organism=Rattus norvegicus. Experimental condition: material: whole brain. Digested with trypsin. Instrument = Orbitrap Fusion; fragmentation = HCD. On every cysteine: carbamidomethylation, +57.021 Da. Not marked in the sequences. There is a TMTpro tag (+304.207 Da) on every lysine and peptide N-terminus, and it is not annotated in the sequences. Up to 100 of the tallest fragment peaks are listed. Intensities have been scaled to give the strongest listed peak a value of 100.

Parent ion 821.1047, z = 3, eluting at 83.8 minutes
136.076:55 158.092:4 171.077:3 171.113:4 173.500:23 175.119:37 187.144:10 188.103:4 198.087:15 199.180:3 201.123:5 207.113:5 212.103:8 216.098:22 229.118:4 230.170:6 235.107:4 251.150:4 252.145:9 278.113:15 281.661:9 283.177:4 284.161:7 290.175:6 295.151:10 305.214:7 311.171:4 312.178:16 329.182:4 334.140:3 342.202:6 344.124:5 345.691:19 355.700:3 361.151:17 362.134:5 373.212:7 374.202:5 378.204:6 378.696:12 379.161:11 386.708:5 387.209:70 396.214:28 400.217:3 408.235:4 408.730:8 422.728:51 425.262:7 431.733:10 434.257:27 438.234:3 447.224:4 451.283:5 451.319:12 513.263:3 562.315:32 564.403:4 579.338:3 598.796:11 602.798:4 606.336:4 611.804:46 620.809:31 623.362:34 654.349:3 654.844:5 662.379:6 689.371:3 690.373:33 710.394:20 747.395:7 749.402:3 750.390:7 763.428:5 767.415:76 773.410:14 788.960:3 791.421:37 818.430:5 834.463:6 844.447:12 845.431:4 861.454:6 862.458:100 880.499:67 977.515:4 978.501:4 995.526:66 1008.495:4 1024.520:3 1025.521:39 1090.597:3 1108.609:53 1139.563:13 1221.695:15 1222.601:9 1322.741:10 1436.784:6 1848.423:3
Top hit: EQQTAYNTLLDLGSPTLHR (99%)
Formula: C101[13C]7H174N28[15N]2O35; Calculated mass: 2460.2933 Da; Precursor error: -0.4 ppm; Share of listed intensity explained: 67%; Bonds covered: 17 of 18; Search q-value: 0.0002; Species: Rattus norvegicus; Observed mass: 2460.292 Da
Annotation:
mz,ion
175.119,y1
312.178,y2
425.262,y3
623.362,y5
710.394,y6
355.700,y6 2+
767.415,y7
880.499,y8
995.526,y9
1108.609,y10
1221.695,y11
1322.741,y12
1436.784,y13
434.257,b1
562.315,b2
690.373,b3
791.421,b4
862.458,b5
1025.521,b6
1139.563,b7
158.092,y1-NH3
295.151,y2-NH3
408.235,y3-NH3
606.336,y5-NH3
749.402,y7-H2O
750.390,y7-NH3
977.515,y9-H2O
978.501,y9-NH3
1090.597,y10-H2O
773.410,b4-H2O
844.447,b5-H2O
845.431,b5-NH3
1008.495,b6-NH3
1222.601,b8-H2O
662.379,a3
763.428,a4
834.463,a5
171.113,int. LG
188.103,int. NT-CO
198.087,int. NT-H2O
201.123,int. LD-CO
207.113,int. AY-CO
216.098,int. NT
229.118,int. LD
235.107,int. AY
251.150,int. LH
278.113,int. YN
311.171,int. NTL-H2O
329.182,int. NTL
342.202,int. LLD
361.151,int. YNT-H2O
379.161,int. YNT
136.076,imm. Y
305.214,tag ion